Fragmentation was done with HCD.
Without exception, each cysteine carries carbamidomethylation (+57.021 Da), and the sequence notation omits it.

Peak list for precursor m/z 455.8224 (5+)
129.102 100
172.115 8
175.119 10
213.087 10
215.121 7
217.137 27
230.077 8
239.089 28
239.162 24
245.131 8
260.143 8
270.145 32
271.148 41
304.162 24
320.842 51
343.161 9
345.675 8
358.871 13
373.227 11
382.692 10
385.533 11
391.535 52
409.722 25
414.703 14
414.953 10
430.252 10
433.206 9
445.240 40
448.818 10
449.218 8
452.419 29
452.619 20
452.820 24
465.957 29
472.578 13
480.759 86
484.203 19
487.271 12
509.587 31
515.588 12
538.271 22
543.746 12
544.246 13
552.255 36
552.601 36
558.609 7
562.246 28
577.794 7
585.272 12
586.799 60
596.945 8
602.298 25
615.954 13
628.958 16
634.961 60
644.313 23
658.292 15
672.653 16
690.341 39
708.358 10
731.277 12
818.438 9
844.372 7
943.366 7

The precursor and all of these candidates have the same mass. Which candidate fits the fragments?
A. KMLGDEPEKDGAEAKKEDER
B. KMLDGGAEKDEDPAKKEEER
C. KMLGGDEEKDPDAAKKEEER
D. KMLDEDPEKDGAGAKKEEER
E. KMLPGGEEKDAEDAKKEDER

Answer: C
The b and y ion matches total 9 for A, 16 for B, 30 for C, 13 for D and 6 for E.

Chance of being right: 99%
Annotated peaks: [(480.76, "y8²⁺"), (586.80, "y10²⁺"), (634.96, "y17³⁺"), (391.54, "y10³⁺"), (320.84, "y8³⁺"), (445.24, "y7²⁺"), (690.34, "y5"), (552.26, "b10²⁺"), (452.42, "prec-NH3⁵⁺"), (562.25, "y4"), (217.14, "int(ML-CO)"), (409.72, "y6²⁺"), (602.30, "b6"), (452.82, "prec-NH3⁵⁺ iso2"), (304.16, "y2"), (644.31, "y11²⁺"), (538.27, "y9²⁺"), (452.62, "prec-NH3⁵⁺ iso1"), (672.65, "y18³⁺"), (658.29, "b12²⁺"), (615.95, "y16³⁺"), (544.25, "b10-NH3²⁺ iso1"), (472.58, "y12³⁺"), (487.27, "b5"), (515.59, "y13³⁺"), (543.75, "b10-NH3²⁺"), (585.27, "b6-NH3"), (373.23, "b3"), (213.09, "int(DP)"), (430.25, "b4"), (175.12, "y1"), (708.36, "y12²⁺"), (818.44, "y6"), (433.21, "y3"), (343.16, "int(LGGD)"), (345.68, "y5²⁺"), (260.14, "b2"), (596.95, "y15³⁺"), (245.13, "int(ML)"), (230.08, "int(GGD)"), (558.61, "y14³⁺"), (577.79, "y10-H2O²⁺")]